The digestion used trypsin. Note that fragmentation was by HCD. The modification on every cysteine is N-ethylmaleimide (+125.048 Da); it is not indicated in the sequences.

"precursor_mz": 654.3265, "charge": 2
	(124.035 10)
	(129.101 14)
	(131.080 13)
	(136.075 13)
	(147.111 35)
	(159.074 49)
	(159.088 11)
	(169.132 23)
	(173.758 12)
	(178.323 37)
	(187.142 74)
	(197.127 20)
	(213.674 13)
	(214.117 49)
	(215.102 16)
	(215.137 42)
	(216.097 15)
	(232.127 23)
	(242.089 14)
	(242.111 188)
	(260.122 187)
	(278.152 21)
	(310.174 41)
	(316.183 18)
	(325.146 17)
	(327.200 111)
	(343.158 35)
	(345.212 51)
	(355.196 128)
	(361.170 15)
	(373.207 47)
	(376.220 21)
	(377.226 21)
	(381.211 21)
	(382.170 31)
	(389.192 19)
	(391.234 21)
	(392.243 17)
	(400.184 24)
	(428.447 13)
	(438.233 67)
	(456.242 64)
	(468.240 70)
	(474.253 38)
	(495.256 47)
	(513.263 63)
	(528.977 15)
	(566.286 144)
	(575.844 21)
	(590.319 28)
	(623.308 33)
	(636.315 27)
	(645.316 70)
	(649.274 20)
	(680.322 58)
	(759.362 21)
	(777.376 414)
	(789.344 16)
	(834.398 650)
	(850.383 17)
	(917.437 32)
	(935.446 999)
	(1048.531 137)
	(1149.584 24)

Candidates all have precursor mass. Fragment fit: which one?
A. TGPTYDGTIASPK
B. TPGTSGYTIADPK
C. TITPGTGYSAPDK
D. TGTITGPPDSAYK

Choice D (TGTITGPPDSAYK).

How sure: 99%
Peak annotations:
| m/z | ion |
|---|---|
| 935.446 | y(9) |
| 834.398 | y(8) |
| 777.376 | y(7) |
| 242.111 | b(3)-H2O |
| 260.122 | b(3) |
| 566.286 | y(11)-H2O 2+ |
| 1048.531 | y(10) |
| 355.196 | b(4)-H2O |
| 187.142 | internal TI-CO |
| 645.316 | parent-H2O 2+ |
| 468.240 | y(4) |
| 456.242 | b(5)-H2O |
| 513.263 | b(6)-H2O |
| 680.322 | y(6) |
| 345.212 | a(4) |
| 159.074 | b(2) |
| 373.207 | b(4) |
| 215.137 | internal TI |
| 310.174 | y(2) |
| 474.253 | b(5) |
| 147.111 | y(1) |
| 917.437 | y(9)-H2O |
| 1149.584 | y(11) |
| 232.127 | a(3) |
| 759.362 | y(7)-H2O |
| 381.211 | y(3) |
| 197.127 | internal TI-H2O |
| 389.192 | y(7) 2+ |
| 316.183 | internal TIT |
| 129.101 | y(1)-H2O |
| 136.075 | immonium Y |
| 131.080 | a(2) |